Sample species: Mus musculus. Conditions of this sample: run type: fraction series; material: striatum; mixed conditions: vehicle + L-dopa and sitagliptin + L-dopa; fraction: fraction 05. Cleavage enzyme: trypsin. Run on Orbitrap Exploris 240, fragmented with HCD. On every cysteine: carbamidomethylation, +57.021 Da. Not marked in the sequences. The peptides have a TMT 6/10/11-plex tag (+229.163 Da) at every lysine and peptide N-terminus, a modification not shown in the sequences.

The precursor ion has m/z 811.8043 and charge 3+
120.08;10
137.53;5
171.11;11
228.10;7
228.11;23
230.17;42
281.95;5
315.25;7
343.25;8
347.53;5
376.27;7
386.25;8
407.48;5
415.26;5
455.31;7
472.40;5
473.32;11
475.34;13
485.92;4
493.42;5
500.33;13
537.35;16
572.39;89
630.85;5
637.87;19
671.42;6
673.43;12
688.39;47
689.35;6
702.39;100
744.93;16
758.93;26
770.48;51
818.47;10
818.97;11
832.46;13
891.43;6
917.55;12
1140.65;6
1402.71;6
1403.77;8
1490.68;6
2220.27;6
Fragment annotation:
475.34 → y2
572.39 → y3
673.43 → y4
770.48 → y5
917.55 → y6
343.25 → b1
500.33 → b5++
637.87 → b7++
1403.77 → b8
702.39 → b8++
758.93 → b9++
832.46 → b10++
315.25 → a1
455.31 → internal-PK
120.08 → immonium F
230.17 → whole tag
Candidates:
* IGKLEGW(diox)ELFPTPKV, 85%
Modified residues: dioxidation on W7 | Elemental formula: C107[13C]12H188N21[15N]3O29 | Calculated mass: 2432.4288 Da | Error: -15.5 ppm | Explained intensity: 63% | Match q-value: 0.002 | From protein: NADH dehydrogenase [ubiquinone] 1 alpha subcomplex subunit 11 (Ndufa11, Q9D8B4) | Protein's organism: Mus musculus | Precursor neutral mass: 2432.391 Da